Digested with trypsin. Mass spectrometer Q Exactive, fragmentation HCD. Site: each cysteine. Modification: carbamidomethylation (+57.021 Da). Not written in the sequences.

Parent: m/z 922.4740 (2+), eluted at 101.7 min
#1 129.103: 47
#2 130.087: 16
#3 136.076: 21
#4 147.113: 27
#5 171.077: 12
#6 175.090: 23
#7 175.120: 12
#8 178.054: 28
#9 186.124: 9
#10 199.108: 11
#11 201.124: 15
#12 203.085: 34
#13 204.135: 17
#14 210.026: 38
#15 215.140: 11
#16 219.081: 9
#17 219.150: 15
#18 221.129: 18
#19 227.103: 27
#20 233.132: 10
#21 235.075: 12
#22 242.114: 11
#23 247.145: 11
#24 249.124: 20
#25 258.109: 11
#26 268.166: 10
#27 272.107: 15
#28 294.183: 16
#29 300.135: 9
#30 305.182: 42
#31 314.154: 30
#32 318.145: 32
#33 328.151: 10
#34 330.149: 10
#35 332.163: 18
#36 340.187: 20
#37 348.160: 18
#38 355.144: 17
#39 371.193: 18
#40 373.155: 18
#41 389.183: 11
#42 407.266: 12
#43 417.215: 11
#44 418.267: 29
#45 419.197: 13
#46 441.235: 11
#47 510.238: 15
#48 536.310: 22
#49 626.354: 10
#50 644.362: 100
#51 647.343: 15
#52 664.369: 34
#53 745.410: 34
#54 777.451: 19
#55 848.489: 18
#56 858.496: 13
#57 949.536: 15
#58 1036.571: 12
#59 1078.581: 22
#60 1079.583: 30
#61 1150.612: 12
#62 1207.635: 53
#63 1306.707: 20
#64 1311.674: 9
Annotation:
ion	m/z
y1	147.113
y2	294.183
y3	407.266
y4	536.310
y5	664.369
y6	777.451
y7	848.489
y8	949.536
y9	1036.571
y10	1150.612
y11	1207.635
y12	1306.707
b2	219.081
y1-H2O	129.103
y1-NH3	130.087
y5-NH3	647.343
b3-H2O	272.107
b4-H2O	373.155
internal IQE	371.193
Interpretation: MSATFVGNSTAIQELFK
Chance of being right: 0.99
Modified residues: none | Calculated monoisotopic mass: 1842.9186 Da | Precursor error: +8.1 ppm | Intensity explained: 31% | Bonds covered: 13 of 16 | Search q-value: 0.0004 | Measured neutral mass: 1842.933 Da